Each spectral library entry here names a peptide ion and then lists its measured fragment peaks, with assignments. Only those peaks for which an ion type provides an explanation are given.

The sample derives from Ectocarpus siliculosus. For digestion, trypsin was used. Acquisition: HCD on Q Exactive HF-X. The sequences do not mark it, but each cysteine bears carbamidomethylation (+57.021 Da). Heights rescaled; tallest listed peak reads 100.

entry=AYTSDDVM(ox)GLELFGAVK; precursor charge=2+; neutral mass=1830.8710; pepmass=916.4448
"m/z","Intensity","annotation"
"129.102","19","y1-H2O"
"130.086","13","y1-NH3"
"136.076","66","immonium Y"
"147.113","31","y1"
"171.076","15","internal TS-H2O"
"189.087","13","internal TS"
"207.113","100","a2"
"235.108","74","b2"
"246.181","22","y2"
"265.118","13","internal YT"
"286.103","12","internal TSD-H2O"
"304.112","12","internal TSD"
"317.218","9","y3"
"318.093","15","internal SDD"
"318.145","15","b3-H2O"
"336.155","27","b3"
"362.135","6","internal DVM(ox)"
"374.240","57","y4"
"405.175","12","b4-H2O"
"417.162","6","internal SDDV"
"419.140","30","internal TSDD"
"520.202","9","b5-H2O"
"521.308","40","y5"
"634.393","33","y6"
"635.231","13","b6-H2O"
"653.237","10","b6"
"734.299","11","b7-H2O"
"763.436","38","y7"
"933.541","82","y9"
"1016.578","40","y10-CH4SO"
"1080.576","65","y10"
"1115.648","11","y11-CH4SO"
"1179.647","16","y11"
"1230.672","15","y12-CH4SO"
"1294.674","16","y12"
"1409.698","16","y13"
"1496.735","19","y14"
"1597.780","13","y15"
Posterior probability: 99%